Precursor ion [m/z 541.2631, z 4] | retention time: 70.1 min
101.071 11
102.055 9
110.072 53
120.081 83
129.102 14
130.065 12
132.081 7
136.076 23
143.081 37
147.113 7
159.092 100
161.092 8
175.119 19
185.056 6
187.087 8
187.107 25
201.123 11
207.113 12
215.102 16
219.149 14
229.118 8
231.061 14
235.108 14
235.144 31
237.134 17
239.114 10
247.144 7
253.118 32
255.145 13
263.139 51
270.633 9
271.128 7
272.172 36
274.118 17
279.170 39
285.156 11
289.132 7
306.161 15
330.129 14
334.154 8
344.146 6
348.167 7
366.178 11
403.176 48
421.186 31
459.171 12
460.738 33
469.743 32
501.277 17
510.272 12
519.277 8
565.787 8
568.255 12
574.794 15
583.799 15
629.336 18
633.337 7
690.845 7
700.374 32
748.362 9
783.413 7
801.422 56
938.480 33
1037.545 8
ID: FSWFVDDVEVHTAQTQPR 99%
Modifications: none; Elemental formula: C98H140N26O30; Monoisotopic mass: 2161.0229 Da; Precursor error: +0.2 ppm; Intensity explained: 75%; Bond coverage: 15 of 17; Observed mass: 2161.023 Da; Cleavage: one end was not made by the enzyme
Fragment annotation:
101.071  Q immonium
102.055  E immonium
110.072  H immonium
120.081  F immonium
159.092  W immonium
175.119  y1
187.107  int. VD-CO
201.123  int. VE-CO
207.113  a2
215.102  int. VD
219.149  int. FV-CO
229.118  int. VE
231.061  int. DD
235.108  b2
237.134  int. VH
239.114  int. HT
247.144  int. FV
255.145  y2-NH3
272.172  y2
274.118  int. SW
306.161  int. WF-CO
330.129  int. VDD
334.154  int. WF
344.146  int. DVE
348.167  int. EVH-H2O
366.178  int. EVH
403.176  b3-H2O
421.186  b3
459.171  int. DDVE
460.738  y8-H2O++
469.743  y8++
501.277  y4
510.272  y9-H2O++
519.277  y9++
568.255  b4
574.794  y10-H2O++
583.799  y10++
629.336  y5
633.337  y11++
690.845  y12++
700.374  y6
748.362  y13++
783.413  y7-H2O
801.422  y7
938.480  y8
1037.545  y9

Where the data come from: Biological source: Drosophila melanogaster. Enzyme: trypsin. Spectra from Q Exactive, fragmentation method HCD.